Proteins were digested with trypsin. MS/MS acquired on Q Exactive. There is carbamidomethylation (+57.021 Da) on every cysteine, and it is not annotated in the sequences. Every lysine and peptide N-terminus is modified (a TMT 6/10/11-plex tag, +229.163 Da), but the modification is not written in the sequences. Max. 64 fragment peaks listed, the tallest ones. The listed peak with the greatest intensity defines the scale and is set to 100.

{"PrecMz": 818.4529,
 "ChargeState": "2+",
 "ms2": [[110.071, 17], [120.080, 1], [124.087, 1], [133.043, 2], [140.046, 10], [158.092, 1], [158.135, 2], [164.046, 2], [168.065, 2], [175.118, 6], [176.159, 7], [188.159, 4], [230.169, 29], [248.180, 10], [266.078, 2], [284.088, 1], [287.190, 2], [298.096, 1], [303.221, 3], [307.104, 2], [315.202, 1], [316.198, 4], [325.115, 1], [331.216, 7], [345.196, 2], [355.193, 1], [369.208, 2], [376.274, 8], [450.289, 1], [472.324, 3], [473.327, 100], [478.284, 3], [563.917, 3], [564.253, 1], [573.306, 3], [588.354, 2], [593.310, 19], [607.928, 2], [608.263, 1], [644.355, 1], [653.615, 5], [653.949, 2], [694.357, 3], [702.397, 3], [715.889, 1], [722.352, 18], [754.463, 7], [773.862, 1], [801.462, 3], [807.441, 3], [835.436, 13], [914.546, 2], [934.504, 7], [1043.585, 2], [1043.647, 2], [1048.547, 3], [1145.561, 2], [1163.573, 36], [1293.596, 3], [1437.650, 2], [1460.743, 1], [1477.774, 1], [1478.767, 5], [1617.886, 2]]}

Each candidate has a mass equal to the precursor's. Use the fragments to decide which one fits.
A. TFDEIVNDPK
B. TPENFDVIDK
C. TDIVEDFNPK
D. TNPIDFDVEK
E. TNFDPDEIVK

Answer: A

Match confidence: 0.99
Peak identities: 120.08 [imm(F)], 230.17 [cleaved tag], 303.22 [a1], 331.22 [b1], 376.27 [y1], 450.29 [a2], 473.33 [y2], 478.28 [b2], 588.35 [y3], 593.31 [b3], 694.36 [a4], 702.40 [y4], 722.35 [b4], 801.46 [y5], 807.44 [a5], 835.44 [b5], 914.55 [y6], 934.50 [b6], 1043.59 [y7], 1048.55 [b7], 1145.56 [b8-H2O], 1163.57 [b8]